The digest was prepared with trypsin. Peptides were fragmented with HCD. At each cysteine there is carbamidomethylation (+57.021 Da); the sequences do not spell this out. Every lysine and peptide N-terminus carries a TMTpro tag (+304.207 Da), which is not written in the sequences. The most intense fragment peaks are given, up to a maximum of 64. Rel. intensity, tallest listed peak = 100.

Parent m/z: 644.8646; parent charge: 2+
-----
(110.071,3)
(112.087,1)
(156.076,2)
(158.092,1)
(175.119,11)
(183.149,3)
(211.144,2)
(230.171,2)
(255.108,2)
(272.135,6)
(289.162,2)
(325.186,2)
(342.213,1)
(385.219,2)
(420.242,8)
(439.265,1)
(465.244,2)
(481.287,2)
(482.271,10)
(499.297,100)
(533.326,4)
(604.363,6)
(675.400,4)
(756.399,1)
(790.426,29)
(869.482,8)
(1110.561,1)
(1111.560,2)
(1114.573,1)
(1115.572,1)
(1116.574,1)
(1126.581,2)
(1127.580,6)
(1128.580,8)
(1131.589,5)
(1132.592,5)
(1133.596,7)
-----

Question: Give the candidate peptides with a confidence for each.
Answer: DLAADPLNR (confidence 0.99)

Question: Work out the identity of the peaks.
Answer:
112.087,immonium R-NH3
158.092,y1-NH3
175.119,y1
183.149,PL-CO internal
211.144,PL internal
272.135,y2-NH3
289.162,y2
325.186,PLN internal
385.219,y3-NH3
420.242,b1
481.287,y4-H2O
482.271,y4-NH3
499.297,y4
533.326,b2
604.363,b3
675.400,b4
756.399,y7
790.426,b5
869.482,y8

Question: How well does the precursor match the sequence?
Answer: Calculation gives m/z 644.8627, hence an error of +3.0 ppm.